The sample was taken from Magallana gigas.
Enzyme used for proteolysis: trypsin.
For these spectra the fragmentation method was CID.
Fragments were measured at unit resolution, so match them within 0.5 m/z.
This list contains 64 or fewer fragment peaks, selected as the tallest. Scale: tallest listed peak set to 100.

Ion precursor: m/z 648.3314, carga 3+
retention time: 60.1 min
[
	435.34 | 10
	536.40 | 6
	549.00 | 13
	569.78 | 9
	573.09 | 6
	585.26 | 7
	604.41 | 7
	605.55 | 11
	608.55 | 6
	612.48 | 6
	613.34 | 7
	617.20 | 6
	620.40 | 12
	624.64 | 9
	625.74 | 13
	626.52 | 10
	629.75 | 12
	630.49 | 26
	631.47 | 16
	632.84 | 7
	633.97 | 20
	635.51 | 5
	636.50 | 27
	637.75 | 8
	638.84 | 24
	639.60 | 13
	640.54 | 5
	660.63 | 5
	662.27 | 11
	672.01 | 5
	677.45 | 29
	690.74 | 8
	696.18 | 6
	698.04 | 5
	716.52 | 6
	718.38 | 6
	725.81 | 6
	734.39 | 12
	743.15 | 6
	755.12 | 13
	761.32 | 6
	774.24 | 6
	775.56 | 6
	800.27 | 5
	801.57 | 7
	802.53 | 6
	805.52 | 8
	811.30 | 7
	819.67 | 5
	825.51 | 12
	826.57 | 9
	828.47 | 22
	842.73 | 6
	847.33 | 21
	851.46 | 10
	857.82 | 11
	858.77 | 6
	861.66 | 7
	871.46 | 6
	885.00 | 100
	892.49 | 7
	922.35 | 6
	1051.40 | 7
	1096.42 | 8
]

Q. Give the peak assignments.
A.
ion	m/z
y3 +FLR	435.34
y5 +GQ	620.40
y6 +G	677.45
y7 +Q	805.52
y8 +S	892.49
y10(2+) +GF	549.00
y11(2+) +I	605.55
y13(2+) +NA	698.04
y16(2+) +SGY	851.46
b7	734.39
b8 +I	847.33
b11(2+) +GFS	569.78
b12(2+) +Q	633.97
b13(2+) +G	662.27
b15(2+) +GQ	755.12
b16(2+) +F	828.47
b17(2+) +L	885.00

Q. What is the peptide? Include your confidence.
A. LQSGYNAIGFSQGGQFLR [99%]

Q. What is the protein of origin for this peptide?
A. Palmitoyl-protein thioesterase 1 (A0A8W8JR52), residues 94 to 111.

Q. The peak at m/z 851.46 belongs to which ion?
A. m/z 851.46 is assigned as y16(2+), that is, the last 16 residues (SGYNAIGFSQGGQFLR), charge 2+.

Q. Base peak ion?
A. It is b17(2+) at m/z 885.00: the first 17 residues (LQSGYNAIGFSQGGQFL), charge 2+.

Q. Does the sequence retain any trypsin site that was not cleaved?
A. No missed cleavages.